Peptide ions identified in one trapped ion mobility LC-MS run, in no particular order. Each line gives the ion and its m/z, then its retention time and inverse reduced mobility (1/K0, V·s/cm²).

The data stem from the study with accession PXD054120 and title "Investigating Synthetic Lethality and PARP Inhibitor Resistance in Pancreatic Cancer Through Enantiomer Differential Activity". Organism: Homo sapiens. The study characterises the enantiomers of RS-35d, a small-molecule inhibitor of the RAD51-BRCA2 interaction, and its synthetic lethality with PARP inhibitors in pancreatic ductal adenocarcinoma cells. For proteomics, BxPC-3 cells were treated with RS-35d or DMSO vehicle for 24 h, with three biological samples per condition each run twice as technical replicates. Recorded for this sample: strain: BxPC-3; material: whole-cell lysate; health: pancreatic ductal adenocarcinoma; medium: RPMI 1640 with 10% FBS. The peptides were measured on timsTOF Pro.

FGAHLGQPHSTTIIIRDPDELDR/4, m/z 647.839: 30.9 min, 1/K0 0.962
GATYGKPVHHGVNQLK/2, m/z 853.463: 12.3 min, 1/K0 1.127
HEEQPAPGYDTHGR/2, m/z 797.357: 12.2 min, 1/K0 0.999
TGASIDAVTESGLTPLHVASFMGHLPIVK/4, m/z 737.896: 51.4 min, 1/K0 0.990
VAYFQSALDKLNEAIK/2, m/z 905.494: 44.9 min, 1/K0 1.188
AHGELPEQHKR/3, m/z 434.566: 7.1 min, 1/K0 0.750
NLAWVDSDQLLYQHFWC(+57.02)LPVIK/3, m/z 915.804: 58.4 min, 1/K0 0.993
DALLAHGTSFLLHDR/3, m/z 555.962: 36.3 min, 1/K0 0.869
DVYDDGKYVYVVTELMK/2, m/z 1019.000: 50.3 min, 1/K0 1.200
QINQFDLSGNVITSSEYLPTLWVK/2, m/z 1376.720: 57.4 min, 1/K0 1.370
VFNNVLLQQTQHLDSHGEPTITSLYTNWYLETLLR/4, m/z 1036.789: 57.4 min, 1/K0 1.195
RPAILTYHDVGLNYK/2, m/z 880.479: 29.6 min, 1/K0 1.151
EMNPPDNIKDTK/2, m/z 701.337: 17.7 min, 1/K0 0.980
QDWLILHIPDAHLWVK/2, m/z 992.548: 50.6 min, 1/K0 1.199
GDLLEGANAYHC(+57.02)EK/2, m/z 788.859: 23.7 min, 1/K0 1.104
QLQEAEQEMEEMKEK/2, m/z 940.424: 26.5 min, 1/K0 1.153
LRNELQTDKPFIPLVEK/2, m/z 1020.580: 34.5 min, 1/K0 1.208
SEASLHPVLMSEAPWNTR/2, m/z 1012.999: 37.8 min, 1/K0 1.181
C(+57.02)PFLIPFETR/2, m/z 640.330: 46.0 min, 1/K0 0.945
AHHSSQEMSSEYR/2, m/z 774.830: 7.6 min, 1/K0 0.990
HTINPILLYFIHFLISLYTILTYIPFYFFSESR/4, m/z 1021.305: 58.9 min, 1/K0 1.124
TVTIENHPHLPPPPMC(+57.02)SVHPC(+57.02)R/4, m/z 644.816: 27.3 min, 1/K0 0.950
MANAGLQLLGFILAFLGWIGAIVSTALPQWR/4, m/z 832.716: 59.3 min, 1/K0 1.084
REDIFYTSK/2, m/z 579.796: 20.4 min, 1/K0 0.885
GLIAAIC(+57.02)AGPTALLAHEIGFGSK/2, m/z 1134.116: 53.7 min, 1/K0 1.338
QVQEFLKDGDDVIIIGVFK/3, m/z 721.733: 49.3 min, 1/K0 0.984